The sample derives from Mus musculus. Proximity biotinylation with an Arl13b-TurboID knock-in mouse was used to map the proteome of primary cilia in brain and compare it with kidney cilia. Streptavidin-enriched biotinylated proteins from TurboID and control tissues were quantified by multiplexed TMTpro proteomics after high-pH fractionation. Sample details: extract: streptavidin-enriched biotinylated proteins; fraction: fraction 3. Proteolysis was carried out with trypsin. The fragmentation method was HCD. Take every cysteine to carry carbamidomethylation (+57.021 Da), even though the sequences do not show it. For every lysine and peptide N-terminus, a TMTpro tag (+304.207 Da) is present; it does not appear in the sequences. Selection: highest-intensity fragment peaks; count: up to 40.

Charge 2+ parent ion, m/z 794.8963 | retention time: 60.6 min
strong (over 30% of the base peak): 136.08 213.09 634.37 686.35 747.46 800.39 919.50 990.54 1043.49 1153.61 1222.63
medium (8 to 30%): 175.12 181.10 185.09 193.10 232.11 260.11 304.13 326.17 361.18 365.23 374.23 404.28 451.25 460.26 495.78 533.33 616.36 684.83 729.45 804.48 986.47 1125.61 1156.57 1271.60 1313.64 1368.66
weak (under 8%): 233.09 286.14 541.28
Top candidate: VETIGDAYCVAS
Estimated confidence: 0.99
Modified residues: only the fixed ones
Molecular formula: C62[13C]7H110N14[15N]2O24S
Explained intensity: 50%
Protein: Guanylate cyclase soluble subunit alpha-2 (Gucy1a2, F8VQK3)
Position in protein: 563-574
Species: Mus musculus
Specificity: one end was not made by the enzyme
Order not fixed by the main ion series: V10-S12
Peak annotations:
404.28 → b1
533.33 → b2
634.37 → b3
747.46 → b4
804.48 → b5
919.50 → b6
990.54 → b7
1153.61 → b8
1313.64 → b9
616.36 → b3-H2O
729.45 → b4-H2O
1125.61 → a8
232.11 → CV-CO internal
260.11 → CV internal
286.14 → IGD internal
136.08 → imm Y